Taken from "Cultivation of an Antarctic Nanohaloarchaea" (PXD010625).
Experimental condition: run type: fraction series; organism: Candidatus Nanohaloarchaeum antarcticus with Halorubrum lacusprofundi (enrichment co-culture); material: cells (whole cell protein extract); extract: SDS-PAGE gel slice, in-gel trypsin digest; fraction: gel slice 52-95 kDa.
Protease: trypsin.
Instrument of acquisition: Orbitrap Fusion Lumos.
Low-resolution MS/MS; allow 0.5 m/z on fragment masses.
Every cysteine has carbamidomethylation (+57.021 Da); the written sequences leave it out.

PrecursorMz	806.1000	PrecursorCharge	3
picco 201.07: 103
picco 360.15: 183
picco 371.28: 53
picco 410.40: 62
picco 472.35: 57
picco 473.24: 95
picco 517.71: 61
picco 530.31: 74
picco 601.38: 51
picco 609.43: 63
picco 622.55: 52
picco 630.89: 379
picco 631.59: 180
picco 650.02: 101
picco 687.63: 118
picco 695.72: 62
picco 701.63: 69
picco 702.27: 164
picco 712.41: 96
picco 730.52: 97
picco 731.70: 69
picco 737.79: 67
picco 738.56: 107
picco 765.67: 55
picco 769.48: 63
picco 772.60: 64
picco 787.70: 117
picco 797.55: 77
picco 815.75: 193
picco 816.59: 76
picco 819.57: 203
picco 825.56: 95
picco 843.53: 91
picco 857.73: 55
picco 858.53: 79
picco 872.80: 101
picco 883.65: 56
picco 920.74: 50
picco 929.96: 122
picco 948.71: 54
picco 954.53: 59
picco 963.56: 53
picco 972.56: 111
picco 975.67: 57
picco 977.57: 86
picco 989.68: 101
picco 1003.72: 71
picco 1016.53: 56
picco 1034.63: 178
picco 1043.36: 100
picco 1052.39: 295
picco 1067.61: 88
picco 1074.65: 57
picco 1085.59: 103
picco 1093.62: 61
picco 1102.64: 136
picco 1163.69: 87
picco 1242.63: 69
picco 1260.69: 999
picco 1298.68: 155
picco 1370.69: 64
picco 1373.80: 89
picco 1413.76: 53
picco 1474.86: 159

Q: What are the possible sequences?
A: EALPFDLGVTLPEGGTPLHTVPR [confident]

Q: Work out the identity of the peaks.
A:
y3 371.28
y4 472.35
y5 609.43
y7 819.57
y7(2+) 410.40
y9 977.57
y10 1034.63
y11 1163.69
y12 1260.69
y12(2+) 630.89
y13 1373.80
y13(2+) 687.63
y14 1474.86
y14(2+) 737.79
y15(2+) 787.70
y16(2+) 815.75
y17(2+) 872.80
y18(2+) 929.96
y19(2+) 1003.72
y20(2+) 1052.39
b2 201.07
b8 843.53
y10-H2O 1016.53
a5 530.31

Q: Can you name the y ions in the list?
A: y3, y4, y5, y7, y9, y10, y11, y12, y13, y14, y15, y16, y17, y18, y19 and y20.

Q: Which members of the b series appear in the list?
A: b2 and b8.

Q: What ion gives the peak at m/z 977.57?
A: Identity of m/z 977.57: y9 - the last 9 residues (GTPLHTVPR), charge 1+.

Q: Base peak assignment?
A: Peak at m/z 1260.69, assigned y12: the last 12 residues (PEGGTPLHTVPR), charge 1+.